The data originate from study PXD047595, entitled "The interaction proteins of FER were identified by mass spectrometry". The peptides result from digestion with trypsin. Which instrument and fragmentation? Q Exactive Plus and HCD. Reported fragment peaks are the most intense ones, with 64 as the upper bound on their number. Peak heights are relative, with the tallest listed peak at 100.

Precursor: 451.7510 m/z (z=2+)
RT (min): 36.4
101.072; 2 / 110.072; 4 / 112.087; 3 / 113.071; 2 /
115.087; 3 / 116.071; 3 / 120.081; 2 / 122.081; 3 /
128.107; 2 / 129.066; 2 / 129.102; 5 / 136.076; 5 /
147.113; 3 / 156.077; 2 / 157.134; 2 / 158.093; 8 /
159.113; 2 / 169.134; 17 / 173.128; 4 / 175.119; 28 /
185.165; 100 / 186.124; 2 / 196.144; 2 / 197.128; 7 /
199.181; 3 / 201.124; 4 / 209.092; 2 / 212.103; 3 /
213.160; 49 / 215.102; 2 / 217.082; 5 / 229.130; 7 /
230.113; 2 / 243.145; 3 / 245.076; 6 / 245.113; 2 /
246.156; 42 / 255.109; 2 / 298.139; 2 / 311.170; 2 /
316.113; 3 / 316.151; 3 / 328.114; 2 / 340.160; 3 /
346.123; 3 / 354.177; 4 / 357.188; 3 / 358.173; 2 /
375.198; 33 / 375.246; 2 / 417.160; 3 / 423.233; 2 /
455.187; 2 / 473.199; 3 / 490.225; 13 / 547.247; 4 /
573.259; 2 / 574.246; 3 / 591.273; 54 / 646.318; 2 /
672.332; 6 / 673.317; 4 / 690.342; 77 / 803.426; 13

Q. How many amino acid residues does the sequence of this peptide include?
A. The peptide is 8 residues long.

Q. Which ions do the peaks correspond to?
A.
mz,ion
175.119,y1 +R
246.156,y2 +A
375.198,y3 +E
490.225,y4 +D
591.273,y5 +T
690.342,y6 +V
803.426,y7 +L
213.160,b2 +VL
158.093,y1-NH3
229.130,y2-NH3
357.188,y3-H2O
358.173,y3-NH3
473.199,y4-NH3
573.259,y5-H2O
574.246,y5-NH3
672.332,y6-H2O
673.317,y6-NH3
185.165,a2
173.128,internal VT-CO
201.124,internal VT
217.082,internal TD
245.076,internal DE
298.139,internal VTD-H2O
316.113,internal DEA
316.151,internal VTD
328.114,internal TDE-H2O
346.123,internal TDE
417.160,internal TDEA
112.087,immonium R-NH3

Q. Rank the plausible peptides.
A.
#1 VLVTDEAR | 99%

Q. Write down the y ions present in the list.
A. y1, y2, y3, y4, y5, y6 and y7.

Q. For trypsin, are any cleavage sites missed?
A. No.

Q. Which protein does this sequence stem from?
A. ATP synthase subunit d, mitochondrial (At3g52300, Q9FT52), residues 27 to 34; the same sequence is also encoded elsewhere (other genes: 1).

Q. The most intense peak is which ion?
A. m/z: 185.165 | Ion: a2 | Description: the first 2 residues (VL), charge 1+, minus CO